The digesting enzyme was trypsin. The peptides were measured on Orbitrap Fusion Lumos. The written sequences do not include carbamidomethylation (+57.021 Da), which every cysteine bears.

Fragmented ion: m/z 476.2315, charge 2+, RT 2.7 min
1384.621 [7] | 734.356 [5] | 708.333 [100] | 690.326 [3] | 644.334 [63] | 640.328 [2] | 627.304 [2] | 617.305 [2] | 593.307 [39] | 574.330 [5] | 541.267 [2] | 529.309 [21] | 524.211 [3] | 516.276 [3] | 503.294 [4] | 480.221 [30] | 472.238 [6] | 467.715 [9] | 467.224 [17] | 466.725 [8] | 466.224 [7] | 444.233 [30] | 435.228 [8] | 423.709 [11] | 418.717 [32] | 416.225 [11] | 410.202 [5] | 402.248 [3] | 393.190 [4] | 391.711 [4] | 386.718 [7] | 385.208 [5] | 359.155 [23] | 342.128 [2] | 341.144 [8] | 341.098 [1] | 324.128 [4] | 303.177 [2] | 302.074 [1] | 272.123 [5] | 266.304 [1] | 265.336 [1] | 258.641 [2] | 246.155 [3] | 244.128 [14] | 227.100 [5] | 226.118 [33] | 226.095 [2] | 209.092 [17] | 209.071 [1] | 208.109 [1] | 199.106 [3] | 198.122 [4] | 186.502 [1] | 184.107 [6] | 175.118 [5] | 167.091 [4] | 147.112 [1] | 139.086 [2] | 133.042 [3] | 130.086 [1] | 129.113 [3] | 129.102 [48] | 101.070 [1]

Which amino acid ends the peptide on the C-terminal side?
Residue: arginine (R).

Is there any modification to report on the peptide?
Yes. The peptide carries the following: oxidation on M6.

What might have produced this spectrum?
DKDLSM(+15.99)AR
Match confidence: confident, 99%

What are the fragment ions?
129.113 R immonium, 175.118 y1, 226.118 b2-H2O, 227.100 b2-NH3, 244.128 b2, 246.155 y2, 341.144 b3-H2O, 342.128 b3-NH3, 359.155 b3, 386.718 y7-CH4SO++, 393.190 y3, 410.202 y7-NH3++, 416.225 y4-CH4SO, 418.717 y7++, 444.233 p-CH4SO++, 467.224 p-H2O++, 467.715 p-NH3++, 472.238 b4, 480.221 y4, 529.309 y5-CH4SO, 593.307 y5, 644.334 y6-CH4SO, 690.326 y6-H2O, 708.333 y6

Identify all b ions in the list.
b2, b3 and b4.

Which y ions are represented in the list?
y1, y2, y3, y4, y5, y6 and y7.

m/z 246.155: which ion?
The peak at m/z 246.155 is y2: the last 2 residues (AR), charge 1+.

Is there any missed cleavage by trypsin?
1, located after K2.